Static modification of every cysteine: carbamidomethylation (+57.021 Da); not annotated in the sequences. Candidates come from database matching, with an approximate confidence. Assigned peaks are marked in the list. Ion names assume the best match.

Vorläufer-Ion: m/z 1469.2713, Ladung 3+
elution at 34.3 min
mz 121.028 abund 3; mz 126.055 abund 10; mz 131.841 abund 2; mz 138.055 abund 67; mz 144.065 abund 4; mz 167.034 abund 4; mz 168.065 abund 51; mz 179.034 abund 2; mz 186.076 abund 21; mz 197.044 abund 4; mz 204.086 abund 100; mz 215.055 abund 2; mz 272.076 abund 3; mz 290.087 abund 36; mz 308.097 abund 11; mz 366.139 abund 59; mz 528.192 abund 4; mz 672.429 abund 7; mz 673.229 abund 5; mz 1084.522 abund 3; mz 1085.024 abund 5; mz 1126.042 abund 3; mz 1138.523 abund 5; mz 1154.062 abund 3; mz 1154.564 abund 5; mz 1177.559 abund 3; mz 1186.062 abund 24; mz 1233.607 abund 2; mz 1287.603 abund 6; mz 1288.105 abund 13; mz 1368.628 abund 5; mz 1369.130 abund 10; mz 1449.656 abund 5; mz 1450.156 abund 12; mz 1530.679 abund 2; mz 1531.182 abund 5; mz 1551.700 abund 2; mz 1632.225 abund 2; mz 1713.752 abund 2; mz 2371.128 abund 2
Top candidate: no peptide assigned
Neutral mass: 4404.792 Da

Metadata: The biological material was derived from Mus musculus. Sample conditions: material: blood plasma. Proteolytic enzyme: trypsin. Fragmentation was carried out by HCD.